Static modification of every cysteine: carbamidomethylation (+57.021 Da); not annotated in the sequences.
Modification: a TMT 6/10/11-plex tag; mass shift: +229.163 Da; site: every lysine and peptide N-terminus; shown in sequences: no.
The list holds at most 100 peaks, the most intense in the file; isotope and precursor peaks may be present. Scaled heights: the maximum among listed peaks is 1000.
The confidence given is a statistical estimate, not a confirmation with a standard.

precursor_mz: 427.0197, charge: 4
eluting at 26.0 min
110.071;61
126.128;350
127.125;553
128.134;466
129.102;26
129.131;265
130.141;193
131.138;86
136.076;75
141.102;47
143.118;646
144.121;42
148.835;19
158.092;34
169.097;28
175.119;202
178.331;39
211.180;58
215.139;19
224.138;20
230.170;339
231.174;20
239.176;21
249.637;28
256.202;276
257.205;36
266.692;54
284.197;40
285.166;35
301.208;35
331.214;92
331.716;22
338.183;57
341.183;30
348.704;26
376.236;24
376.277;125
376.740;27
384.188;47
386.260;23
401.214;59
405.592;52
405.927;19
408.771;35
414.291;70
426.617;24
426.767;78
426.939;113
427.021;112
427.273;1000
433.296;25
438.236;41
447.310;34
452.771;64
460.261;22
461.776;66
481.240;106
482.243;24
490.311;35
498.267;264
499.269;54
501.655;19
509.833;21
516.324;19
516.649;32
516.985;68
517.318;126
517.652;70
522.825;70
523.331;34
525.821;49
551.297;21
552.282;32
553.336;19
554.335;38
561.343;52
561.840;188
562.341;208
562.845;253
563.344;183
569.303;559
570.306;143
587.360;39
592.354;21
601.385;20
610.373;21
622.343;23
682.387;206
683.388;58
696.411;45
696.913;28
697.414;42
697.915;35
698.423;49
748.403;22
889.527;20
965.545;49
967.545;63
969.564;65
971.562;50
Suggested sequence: TQKLDEKR
Est. probability: 0.85
Other contenders: TQKEDIKR 0.05
The fragments do not clearly separate these candidates.
Mods: only the fixed ones | Precursor mass error: -0.3 ppm | Bonds covered: 5 of 7 | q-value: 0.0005 | Organism: Homo sapiens | Order taken from the database: Q2-K3, L4-D5
Peak annotations, assuming the first: 175.12 = y1, 266.69 = y2 2+, 889.53 = y5, 331.21 = b1, 408.77 = b3 2+, 522.83 = b5 2+, 158.09 = y1-NH3, 427.02 = parent 4+, 230.17 = intact tag, 126.13 = reporter ion, 127.13 = reporter ion, 128.13 = reporter ion, 129.13 = reporter ion, 130.14 = reporter ion, 131.14 = reporter ion, 231.17 = intact tag 13C, 523.33 = b5 2+ 13C

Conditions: Source organism: Homo sapiens. Conditions of this sample: material: cultured cells. Enzyme: trypsin. Fragment spectra were generated by HCD and measured on Orbitrap Fusion Lumos.